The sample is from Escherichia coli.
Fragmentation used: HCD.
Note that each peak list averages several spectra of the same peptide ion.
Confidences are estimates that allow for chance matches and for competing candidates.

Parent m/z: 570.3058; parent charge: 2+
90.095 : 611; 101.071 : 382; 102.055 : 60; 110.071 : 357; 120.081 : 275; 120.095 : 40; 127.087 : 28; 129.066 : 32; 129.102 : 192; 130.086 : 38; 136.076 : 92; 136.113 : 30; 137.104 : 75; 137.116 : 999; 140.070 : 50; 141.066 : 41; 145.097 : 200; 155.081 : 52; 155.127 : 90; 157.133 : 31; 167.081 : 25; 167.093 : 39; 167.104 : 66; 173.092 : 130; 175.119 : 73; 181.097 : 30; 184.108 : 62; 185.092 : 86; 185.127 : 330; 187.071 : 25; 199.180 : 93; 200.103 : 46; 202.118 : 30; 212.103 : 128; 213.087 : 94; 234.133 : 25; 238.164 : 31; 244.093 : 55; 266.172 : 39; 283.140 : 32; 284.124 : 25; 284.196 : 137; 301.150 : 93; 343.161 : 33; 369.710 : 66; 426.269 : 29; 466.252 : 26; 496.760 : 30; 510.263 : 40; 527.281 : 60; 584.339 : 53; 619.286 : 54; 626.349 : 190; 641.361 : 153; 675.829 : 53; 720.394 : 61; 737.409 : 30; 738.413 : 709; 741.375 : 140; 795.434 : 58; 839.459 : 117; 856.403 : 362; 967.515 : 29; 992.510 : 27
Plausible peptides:
* TAQTPGGTGALR(+10.01) (prob. 0.99)
Elemental formula: C40[13C]6H80N12[15N]4O17 | Calculated mass: 1138.5970 Da | Explained intensity: 33% | Backbone bonds with an ion: 7 of 11 | Stretches of unproven order: T1-A2, G7-T8, G9-L11
Ion assignments:
90.095 : 611 ?; 101.071 : 382 imm. Q; 102.055 : 60 ?; 110.071 : 357 ?; 120.081 : 275 ?; 120.095 : 40 ?; 127.087 : 28 ?; 129.066 : 32 ?; 129.102 : 192 ?; 130.086 : 38 ?; 136.076 : 92 ?; 136.113 : 30 ?; 137.104 : 75 ?; 137.116 : 999 ?; 140.070 : 50 ?; 141.066 : 41 ?; 145.097 : 200 a2; 155.081 : 52 b2-H2O; 155.127 : 90 ?; 157.133 : 31 ?; 167.081 : 25 ?; 167.093 : 39 ?; 167.104 : 66 ?; 173.092 : 130 b2; 175.119 : 73 ?; 181.097 : 30 ?; 184.108 : 62 ?; 185.092 : 86 ?; 185.127 : 330 y1; 187.071 : 25 ?; 199.180 : 93 ?; 200.103 : 46 ?; 202.118 : 30 ?; 212.103 : 128 int(PGG); 213.087 : 94 ?; 234.133 : 25 ?; 238.164 : 31 ?; 244.093 : 55 ?; 266.172 : 39 ?; 283.140 : 32 b3-H2O; 284.124 : 25 b3-NH3; 284.196 : 137 ?; 301.150 : 93 b3; 343.161 : 33 ?; 369.710 : 66 y8^2; 426.269 : 29 y4; 466.252 : 26 ?; 496.760 : 30 ?; 510.263 : 40 ?; 527.281 : 60 ?; 584.339 : 53 y6; 619.286 : 54 ?; 626.349 : 190 ?; 641.361 : 153 y7; 675.829 : 53 ?; 720.394 : 61 ?; 737.409 : 30 ?; 738.413 : 709 y8; 741.375 : 140 ?; 795.434 : 58 ?; 839.459 : 117 y9; 856.403 : 362 ?; 967.515 : 29 y10; 992.510 : 27 ?